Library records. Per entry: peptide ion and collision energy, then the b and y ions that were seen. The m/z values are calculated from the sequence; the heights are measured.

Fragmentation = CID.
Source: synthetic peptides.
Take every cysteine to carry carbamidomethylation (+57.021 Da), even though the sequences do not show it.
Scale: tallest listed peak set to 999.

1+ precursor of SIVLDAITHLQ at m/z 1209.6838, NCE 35
397.219 <50> <y3>
498.267 <90> <y4>
599.340 <30> <b6>
611.351 <30> <y5>
682.388 <120> <y6>
712.424 <30> <b7>
797.415 <30> <y7>
813.472 <40> <b8>
910.499 <40> <y8>
950.531 <340> <b9>
1009.568 <40> <y9>
1063.615 <999> <b10>

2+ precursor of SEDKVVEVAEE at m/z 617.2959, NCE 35
217.082 <20> <b2>
277.103 <160> <y2>
329.674 <70> <b6++>
332.109 <40> <b3>
348.140 <340> <y3>
443.729 <50> <b8++>
447.209 <230> <y4>
460.204 <60> <b4>
479.248 <140> <b9++>
509.259 <30> <y9++>
543.769 <300> <b10++>
559.272 <170> <b5>
573.780 <30> <y10++>
576.251 <460> <y5>
658.341 <569> <b6>
675.320 <110> <y6>
774.388 <40> <y7>
787.383 <410> <b7>
886.452 <999> <b8>
902.483 <30> <y8>
957.489 <619> <b9>
1017.510 <60> <y9>
1086.531 <340> <b10>

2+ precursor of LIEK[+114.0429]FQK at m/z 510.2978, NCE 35
147.113 <20> <y1>
227.175 <220> <b2>
275.171 <30> <y2>
356.218 <40> <b3>
397.214 <90> <y5++>
422.240 <100> <y3>
453.756 <290> <y6++>
598.356 <80> <b4>
664.378 <210> <y4>
745.424 <70> <b5>
793.420 <999> <y5>
873.483 <190> <b6>
906.504 <20> <y6>

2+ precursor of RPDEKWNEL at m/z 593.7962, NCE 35
254.161 <560> <b2>
261.145 <30> <y2>
369.188 <999> <b3>
375.187 <91> <y3>
406.706 <136> <b6++>
463.728 <197> <b7++>
498.231 <787> <b4>
515.746 <182> <y8++>
528.249 <833> <b8++>
561.267 <166> <y4>
626.326 <681> <b5>
689.362 <151> <y5>
812.405 <348> <b6>
818.404 <605> <y6>
926.448 <288> <b7>
933.431 <257> <y7>
1030.484 <91> <y8>

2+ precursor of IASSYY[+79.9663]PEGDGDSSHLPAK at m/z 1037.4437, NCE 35
315.203 <50> <y3>
428.287 <30> <y4>
522.256 <10> <b5>
565.346 <10> <y5>
606.778 <20> <y12++>
652.378 <60> <y6>
655.305 <40> <y13++>
739.410 <130> <y7>
765.286 <200> <b6>
776.819 <60> <y14++>
854.437 <10> <y8>
858.351 <80> <y15++>
880.346 <10> <b16++>
901.867 <190> <y16++>
911.458 <250> <y9>
928.872 <20> <b17++>
945.383 <230> <y17++>
964.391 <50> <b18++>
980.902 <60> <y18++>
991.381 <80> <b8>
1026.485 <30> <y10>
1083.506 <150> <y11>
1163.429 <120> <b10>
1212.549 <20> <y12>
1309.602 <999> <y13>
1335.478 <50> <b12>
1552.632 <110> <y14>
1646.601 <30> <b15>
1759.685 <150> <b16>

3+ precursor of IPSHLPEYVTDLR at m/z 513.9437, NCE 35
175.119 <20> <y1>
211.144 <10> <b2>
252.642 <50> <y4++>
274.663 <10> <b5++>
288.203 <709> <y2>
302.177 <100> <y5++>
323.190 <20> <b6++>
383.708 <60> <y6++>
387.711 <150> <b7++>
403.230 <170> <y3>
435.235 <80> <b4>
448.230 <40> <y7++>
469.243 <320> <b8++>
496.756 <290> <y8++>
504.278 <999> <y4>
518.777 <50> <b9++>
548.319 <150> <b5>
553.298 <30> <y9++>
569.301 <90> <b10++>
603.346 <300> <y5>
621.828 <10> <y10++>
626.814 <739> <b11++>
665.344 <130> <y11++>
713.870 <859> <y12++>
766.409 <130> <y6>
774.414 <140> <b7>
895.452 <10> <y7>
937.478 <170> <b8>
992.505 <50> <y8>
1036.546 <30> <b9>

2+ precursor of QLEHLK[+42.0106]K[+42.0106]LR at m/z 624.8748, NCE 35
175.119 <20> <y1>
242.150 <110> <b2>
254.629 <20> <b4++>
288.203 <240> <y2>
311.171 <20> <b5++>
314.711 <20> <y4++>
371.193 <210> <b3>
396.224 <30> <b6++>
439.782 <919> <y6++>
458.309 <649> <y3>
481.277 <50> <b7++>
504.303 <659> <y7++>
508.251 <160> <b4>
537.819 <40> <b8++>
560.846 <350> <y8++>
628.414 <400> <y4>
741.498 <869> <y5>
791.441 <250> <b6>
878.557 <999> <y6>
961.547 <80> <b7>
1007.600 <699> <y7>
1074.631 <410> <b8>
1120.684 <50> <y8>

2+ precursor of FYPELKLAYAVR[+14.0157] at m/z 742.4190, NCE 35
288.203 <10> <y2>
311.139 <10> <b2>
359.240 <20> <y3>
474.305 <30> <y8++>
481.771 <10> <b8++>
522.303 <50> <y4>
537.234 <10> <b4>
563.303 <10> <b9++>
587.353 <999> <y10++>
593.341 <110> <y5>
598.821 <10> <b10++>
648.355 <10> <b11++>
650.318 <40> <b5>
668.885 <50> <y11++>
706.425 <170> <y6>
778.413 <20> <b6>
834.520 <90> <y7>
891.497 <40> <b7>
947.604 <80> <y8>
962.535 <30> <b8>
1076.646 <10> <y9>
1173.699 <110> <y10>
1295.703 <10> <b11>

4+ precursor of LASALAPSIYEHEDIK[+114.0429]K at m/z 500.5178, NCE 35
185.128 <50> <b2>
251.671 <30> <y3++>
272.160 <30> <b3>
343.198 <40> <b4>
430.223 <10> <y9+++>
456.282 <40> <b5>
491.584 <999> <y11+++>
515.263 <80> <y12+++>
527.319 <50> <b6>
552.958 <50> <y13+++>
576.637 <20> <y14+++>
588.288 <80> <y8++>
605.648 <170> <y15+++>
624.372 <20> <b7>
629.327 <30> <y16+++>
644.830 <20> <y9++>
688.346 <50> <y10++>
736.873 <160> <y11++>
772.391 <30> <y12++>
828.933 <30> <y13++>